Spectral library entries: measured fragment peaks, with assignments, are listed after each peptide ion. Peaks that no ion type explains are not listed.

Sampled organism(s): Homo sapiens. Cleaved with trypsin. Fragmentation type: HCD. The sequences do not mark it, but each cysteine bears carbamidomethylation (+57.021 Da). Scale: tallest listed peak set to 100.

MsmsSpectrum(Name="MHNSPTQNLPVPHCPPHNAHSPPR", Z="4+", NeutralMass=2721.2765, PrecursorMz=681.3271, msms=[(110.071, 20, "Imm-H"), (175.119, 6, "y1"), (235.118, 45, "int. PH"), (269.106, 50, "b2"), (369.223, 6, "y3"), (383.148, 7, "b3"), (395.149, 30, "int. PHC"), (447.180, 8, "b8-17(2+)"), (455.695, 8, "b8(2+)"), (456.254, 9, "y4"), (501.904, 6, "y13(3+)"), (555.282, 36, "y10(2+)"), (593.315, 9, "y5"), (635.299, 27, "y11(2+)"), (743.844, 16, "y13-17(2+)"), (752.354, 100, "y13(2+)"), (796.341, 7, "b7"), (850.410, 52, "y15(2+)"), (910.384, 29, "b8"), (1023.453, 7, "b9"), (1109.564, 55, "y10")])
Reliability: firm, 99%